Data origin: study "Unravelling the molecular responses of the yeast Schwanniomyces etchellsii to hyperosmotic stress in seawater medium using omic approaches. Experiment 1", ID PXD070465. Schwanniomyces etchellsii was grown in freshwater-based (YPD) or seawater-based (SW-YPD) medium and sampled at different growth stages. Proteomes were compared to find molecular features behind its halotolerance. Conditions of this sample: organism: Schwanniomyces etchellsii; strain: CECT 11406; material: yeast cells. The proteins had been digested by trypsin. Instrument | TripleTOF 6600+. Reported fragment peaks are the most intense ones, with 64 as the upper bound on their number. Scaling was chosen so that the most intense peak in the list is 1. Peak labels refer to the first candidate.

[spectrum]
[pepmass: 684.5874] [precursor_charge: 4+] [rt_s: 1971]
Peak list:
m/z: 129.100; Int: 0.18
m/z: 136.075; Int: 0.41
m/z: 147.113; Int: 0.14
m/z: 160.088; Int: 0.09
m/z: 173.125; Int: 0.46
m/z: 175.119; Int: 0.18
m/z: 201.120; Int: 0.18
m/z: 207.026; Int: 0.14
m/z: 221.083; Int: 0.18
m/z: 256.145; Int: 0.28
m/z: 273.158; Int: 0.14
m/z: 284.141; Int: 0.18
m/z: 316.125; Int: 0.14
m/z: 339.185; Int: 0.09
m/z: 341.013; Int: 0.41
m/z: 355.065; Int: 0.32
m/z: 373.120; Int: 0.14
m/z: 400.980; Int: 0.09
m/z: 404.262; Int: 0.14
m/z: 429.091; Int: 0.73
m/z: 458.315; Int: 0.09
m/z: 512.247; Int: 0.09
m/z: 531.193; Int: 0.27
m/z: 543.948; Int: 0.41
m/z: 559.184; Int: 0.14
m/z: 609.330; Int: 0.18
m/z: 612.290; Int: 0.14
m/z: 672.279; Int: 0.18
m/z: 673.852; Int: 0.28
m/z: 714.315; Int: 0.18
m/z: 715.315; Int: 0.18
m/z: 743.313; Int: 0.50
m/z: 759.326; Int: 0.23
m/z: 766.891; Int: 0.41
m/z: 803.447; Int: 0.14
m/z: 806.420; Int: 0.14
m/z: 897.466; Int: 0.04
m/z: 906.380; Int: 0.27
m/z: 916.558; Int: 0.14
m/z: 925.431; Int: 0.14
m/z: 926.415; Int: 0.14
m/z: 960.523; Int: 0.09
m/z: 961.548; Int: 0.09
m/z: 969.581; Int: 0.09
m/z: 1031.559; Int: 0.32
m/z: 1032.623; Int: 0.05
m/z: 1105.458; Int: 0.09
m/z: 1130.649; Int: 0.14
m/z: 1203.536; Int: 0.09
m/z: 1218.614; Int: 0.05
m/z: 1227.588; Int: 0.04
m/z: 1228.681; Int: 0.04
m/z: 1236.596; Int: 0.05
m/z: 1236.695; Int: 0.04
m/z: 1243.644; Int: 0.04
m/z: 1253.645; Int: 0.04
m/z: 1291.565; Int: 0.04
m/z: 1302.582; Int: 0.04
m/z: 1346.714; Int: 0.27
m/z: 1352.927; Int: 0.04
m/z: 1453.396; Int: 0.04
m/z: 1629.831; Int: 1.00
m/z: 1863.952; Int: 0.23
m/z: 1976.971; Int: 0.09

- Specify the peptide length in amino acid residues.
  A total of 22 residues.

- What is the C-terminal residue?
  That is arginine (R).

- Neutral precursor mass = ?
  2734.320 Da, obtained as 4 × (m/z − 1.00728).

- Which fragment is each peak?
  175.119 y1 +R | 404.262 y3 +TK | 803.447 y6 +VYH | 1031.559 y8 +DI | 1130.649 y9 +V | 609.330 y10²⁺ +S | 1346.714 y11 +E | 673.852 y11²⁺ | 766.891 y12²⁺ +W | 1629.831 y13 +P | 543.948 y13³⁺ | 1863.952 y15 +AY | 201.120 b2 +TV | 759.326 b6 | 1203.536 b10 | 806.420 y13-H2O²⁺ | 925.431 b8-H2O | 173.125 a2 | 256.145 int PW-CO | 284.141 int PW | 672.279 int PDC[Carbamidomethyl]WI | 743.313 int PDC[Carbamidomethyl]WIA | 136.075 imm(Y)

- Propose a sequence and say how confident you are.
  1) TVPDC[Carbamidomethyl]WIAYPWESVDIVYHTKR - 0.99

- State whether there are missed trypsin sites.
  Missed cleavage count: 1; located after K21.

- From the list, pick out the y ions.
  y1, y3, y6, y8, y9, y10, y11, y12, y13 and y15.

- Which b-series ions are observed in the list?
  b2, b6 and b10.

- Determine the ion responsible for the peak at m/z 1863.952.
  That's y15 at m/z 1863.952, in other words the last 15 residues (AYPWESVDIVYHTKR), charge 1+.